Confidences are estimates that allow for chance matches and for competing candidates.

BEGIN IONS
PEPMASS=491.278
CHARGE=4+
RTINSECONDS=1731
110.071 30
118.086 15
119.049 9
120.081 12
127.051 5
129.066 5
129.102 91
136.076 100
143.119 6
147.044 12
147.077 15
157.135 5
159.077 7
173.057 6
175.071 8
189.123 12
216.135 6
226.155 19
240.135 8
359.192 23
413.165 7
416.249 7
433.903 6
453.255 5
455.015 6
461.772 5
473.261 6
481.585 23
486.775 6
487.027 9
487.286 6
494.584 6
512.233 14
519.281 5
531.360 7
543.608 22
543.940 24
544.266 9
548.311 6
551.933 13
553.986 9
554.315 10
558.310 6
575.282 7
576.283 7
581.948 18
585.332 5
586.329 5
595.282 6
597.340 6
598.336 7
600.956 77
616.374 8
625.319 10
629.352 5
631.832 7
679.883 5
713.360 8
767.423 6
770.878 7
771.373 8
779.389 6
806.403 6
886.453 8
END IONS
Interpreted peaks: 118.086 = y1 +V; 189.123 = y2 +A; 531.360 = y5 +TKL; 598.336 = y10(2+); 553.986 = y14(3+); 175.071 = b2 +SS; 416.249 = b4 +KL; 147.077 = a2; 486.775 = precursor-18(4+); 487.027 = precursor-17(4+); 110.071 = imm H; 120.081 = imm F; 554.315 = y14(3+)+i
Interpretation: SSKLLTHHKDHFTKLAV
Conf.: fairly confident
Competing matches: none
Modifications: none
Formula: C89H144N26O24
Explained intensity: 18%
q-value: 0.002
Protein match: T-complex protein 1 subunit beta (CCT2, P78371)
Organism: Homo sapiens
Precursor neutral mass: 1961.083 Da

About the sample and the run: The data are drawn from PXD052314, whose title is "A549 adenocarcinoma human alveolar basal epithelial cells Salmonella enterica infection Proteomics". Species listed for the study: Escherichia coli and Homo sapiens. Conditions of this sample: strain: A549; material: cells. The workflow contained no protease digestion step. Spectra from Orbitrap Exploris 480, fragmentation method HCD.